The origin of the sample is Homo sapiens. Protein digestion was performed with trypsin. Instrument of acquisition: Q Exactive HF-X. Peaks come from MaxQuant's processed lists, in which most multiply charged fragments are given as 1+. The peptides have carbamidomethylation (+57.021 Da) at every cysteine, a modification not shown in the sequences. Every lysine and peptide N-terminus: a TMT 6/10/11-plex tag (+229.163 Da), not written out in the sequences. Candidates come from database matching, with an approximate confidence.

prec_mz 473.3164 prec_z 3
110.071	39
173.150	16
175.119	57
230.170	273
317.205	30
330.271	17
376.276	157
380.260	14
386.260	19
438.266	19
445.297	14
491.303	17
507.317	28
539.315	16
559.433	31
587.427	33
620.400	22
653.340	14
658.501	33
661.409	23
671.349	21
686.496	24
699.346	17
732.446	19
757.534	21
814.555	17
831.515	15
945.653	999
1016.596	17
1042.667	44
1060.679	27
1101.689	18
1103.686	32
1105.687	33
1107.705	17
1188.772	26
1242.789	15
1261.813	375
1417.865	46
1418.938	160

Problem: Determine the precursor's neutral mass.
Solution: 1416.927 Da. Working: subtract the proton mass 1.00728 from the m/z, then multiply by 3.

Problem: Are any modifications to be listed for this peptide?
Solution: No, nothing to report.

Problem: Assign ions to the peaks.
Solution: whole tag 230.17, y1 376.28, y2 491.30, a1 559.43, b1 587.43, a2 658.50, y4 661.41, b2 686.50, y5 732.45, b3 757.53, b4 814.56, y6 831.52, b6 1042.67

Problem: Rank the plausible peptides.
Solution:
* KVAGLDK [0.99]